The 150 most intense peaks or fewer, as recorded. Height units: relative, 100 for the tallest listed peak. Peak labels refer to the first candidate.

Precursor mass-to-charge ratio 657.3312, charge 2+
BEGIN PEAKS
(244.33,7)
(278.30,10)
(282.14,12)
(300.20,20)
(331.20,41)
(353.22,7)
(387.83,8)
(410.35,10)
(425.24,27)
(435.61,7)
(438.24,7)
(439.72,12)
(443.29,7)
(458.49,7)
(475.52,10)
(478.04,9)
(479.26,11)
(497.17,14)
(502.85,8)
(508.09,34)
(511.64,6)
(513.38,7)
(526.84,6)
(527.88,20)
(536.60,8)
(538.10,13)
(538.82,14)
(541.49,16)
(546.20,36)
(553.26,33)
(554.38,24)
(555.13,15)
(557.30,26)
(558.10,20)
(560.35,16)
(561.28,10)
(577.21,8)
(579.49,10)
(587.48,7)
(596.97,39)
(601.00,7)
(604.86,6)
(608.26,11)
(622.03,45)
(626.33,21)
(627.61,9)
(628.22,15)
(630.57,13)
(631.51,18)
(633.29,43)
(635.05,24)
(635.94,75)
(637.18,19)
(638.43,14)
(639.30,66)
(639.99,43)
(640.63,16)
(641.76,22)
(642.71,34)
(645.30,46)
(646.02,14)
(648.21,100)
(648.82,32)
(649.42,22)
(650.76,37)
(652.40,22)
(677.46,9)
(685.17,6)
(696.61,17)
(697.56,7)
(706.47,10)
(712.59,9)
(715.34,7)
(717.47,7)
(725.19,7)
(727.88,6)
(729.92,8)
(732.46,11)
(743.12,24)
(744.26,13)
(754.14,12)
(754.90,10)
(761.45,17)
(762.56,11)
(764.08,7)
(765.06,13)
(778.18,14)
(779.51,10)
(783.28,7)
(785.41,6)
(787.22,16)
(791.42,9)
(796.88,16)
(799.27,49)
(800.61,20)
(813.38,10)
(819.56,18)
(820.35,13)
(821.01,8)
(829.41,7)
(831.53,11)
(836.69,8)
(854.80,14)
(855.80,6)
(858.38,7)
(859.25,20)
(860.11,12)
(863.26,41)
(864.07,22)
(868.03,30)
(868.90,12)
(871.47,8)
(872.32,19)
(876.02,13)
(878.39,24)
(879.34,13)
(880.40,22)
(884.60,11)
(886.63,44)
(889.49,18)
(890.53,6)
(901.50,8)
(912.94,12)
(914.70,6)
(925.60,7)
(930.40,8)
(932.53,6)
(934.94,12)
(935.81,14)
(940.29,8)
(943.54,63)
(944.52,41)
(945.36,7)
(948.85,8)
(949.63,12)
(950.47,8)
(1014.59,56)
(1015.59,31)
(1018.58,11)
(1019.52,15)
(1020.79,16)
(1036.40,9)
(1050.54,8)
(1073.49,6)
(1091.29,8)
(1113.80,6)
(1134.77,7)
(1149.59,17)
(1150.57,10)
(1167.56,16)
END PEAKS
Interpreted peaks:
m/z 278.30: y2
m/z 425.24: y3
m/z 553.26: y4
m/z 652.40: y5
m/z 799.27: y6
m/z 886.63: y7
m/z 943.54: y8
m/z 1014.59: y9
m/z 508.09: y9^2+
m/z 300.20: b3
m/z 761.45: b8
m/z 889.49: b9
m/z 1167.56: b11
m/z 282.14: b3-H2O
m/z 353.22: b4-H2O
m/z 871.47: b9-H2O
m/z 1018.58: b10-H2O
m/z 1019.52: b10-NH3
m/z 1149.59: b11-H2O
m/z 648.21: parent-H2O^2+
m/z 890.53: b9 isotope
m/z 944.52: y8 isotope
m/z 1015.59: y9 isotope
Rank 1: EAVAGSFVQFMK
Confidence in the match: near certain, 99%
Also possible: nothing close
Precursor mass error: -0.5 ppm
Share of listed intensity explained: 25%
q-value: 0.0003
From protein: Uncharacterized protein (B2M23_14830, A0AAC9W442)

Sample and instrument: Organism: Eubacterium limosum. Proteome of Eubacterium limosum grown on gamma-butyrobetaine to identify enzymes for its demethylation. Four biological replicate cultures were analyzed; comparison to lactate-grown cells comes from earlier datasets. The sample: strain: ATCC 8486; genome: CP019962.1; material: cells; treatment: gamma-butyrobetaine as growth substrate; dose: 50 mM; medium: defined anaerobic low salt medium. The digest was prepared with trypsin. Acquisition was done on Orbitrap Fusion. Low-resolution MS/MS; allow 0.5 m/z on fragment masses.